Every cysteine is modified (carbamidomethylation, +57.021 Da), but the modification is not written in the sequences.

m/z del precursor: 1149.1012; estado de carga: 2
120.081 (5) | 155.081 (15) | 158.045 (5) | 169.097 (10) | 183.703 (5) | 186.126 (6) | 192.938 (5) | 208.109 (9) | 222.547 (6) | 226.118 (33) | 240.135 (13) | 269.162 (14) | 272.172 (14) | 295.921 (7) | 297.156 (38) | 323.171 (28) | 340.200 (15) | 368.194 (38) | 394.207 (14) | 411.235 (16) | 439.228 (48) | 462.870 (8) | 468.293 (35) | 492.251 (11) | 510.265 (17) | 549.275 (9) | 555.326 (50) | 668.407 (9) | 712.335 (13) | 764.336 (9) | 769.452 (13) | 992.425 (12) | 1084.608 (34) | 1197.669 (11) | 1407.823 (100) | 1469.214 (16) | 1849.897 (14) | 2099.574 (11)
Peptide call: PAAAAAGYGCPLLSDLTLSPVPR
Match confidence: 99%
PTMs: only the fixed ones
Molecular formula: C102H165N27O31S
Calculated mass: 2296.1886 Da
Cleavages seen: 11 of 22
Source protein: Transcription factor Gibbin (AHDC1, Q5TGY3)
Residues: 1531-1553
What each peak is:
169.097,b2
240.135,b3
272.172,y2
468.293,y4
492.251,b7-H2O
510.265,b7
555.326,y5
668.407,y6
712.335,b9-H2O
769.452,y7
1084.608,y10
1197.669,y11
1407.823,y13

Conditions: Sample: Homo sapiens. For these spectra the fragmentation method was HCD.